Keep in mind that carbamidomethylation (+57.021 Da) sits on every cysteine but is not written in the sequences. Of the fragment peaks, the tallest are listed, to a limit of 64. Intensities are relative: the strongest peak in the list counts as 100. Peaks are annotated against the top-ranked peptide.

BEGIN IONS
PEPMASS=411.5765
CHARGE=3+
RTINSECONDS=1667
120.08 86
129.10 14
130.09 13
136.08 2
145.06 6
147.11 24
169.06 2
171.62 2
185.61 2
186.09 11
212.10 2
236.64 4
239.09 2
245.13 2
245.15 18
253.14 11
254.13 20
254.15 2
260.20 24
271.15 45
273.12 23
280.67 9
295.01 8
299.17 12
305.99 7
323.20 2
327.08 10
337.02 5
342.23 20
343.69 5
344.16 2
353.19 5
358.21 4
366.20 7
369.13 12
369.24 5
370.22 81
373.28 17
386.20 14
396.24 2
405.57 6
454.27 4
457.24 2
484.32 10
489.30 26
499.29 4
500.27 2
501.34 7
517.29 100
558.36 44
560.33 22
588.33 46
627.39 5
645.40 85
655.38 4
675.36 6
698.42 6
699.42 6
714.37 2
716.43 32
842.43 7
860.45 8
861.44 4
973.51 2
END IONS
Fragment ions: 147.11 is y1; 260.20 is y2; 373.28 is y3; 501.34 is y4; 558.36 is y5; 645.40 is y6; 323.20 is y6++; 716.43 is y7; 271.15 is b2; 370.22 is b3; 185.61 is b3++; 517.29 is b4; 588.33 is b5; 675.36 is b6; 860.45 is b8; 129.10 is y1-H2O; 130.09 is y1-NH3; 484.32 is y4-NH3; 627.39 is y6-H2O; 698.42 is y7-H2O; 253.14 is b2-H2O; 254.13 is b2-NH3; 353.19 is b3-NH3; 500.27 is b4-NH3; 714.37 is b7-H2O; 842.43 is b8-H2O; 342.23 is a3; 489.30 is a4; 560.33 is a5; 405.57 is p-H2O+++; 145.06 is internal SG; 186.09 is internal GQ; 273.12 is internal SGQ; 299.17 is internal GQL; 344.16 is internal ASGQ; 386.20 is internal SGQL; 120.08 is imm F
Possible identities:
* NRVFASGQLLK - secure, 99%
Chemical formula: C55H93N17O15; Monoisotopic mass: 1231.7037 Da; Cleavages seen: 9 of 10; Measured neutral mass: 1231.708 Da

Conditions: The specimen is from Homo sapiens. Digest: trypsin. Which fragmentation method? HCD.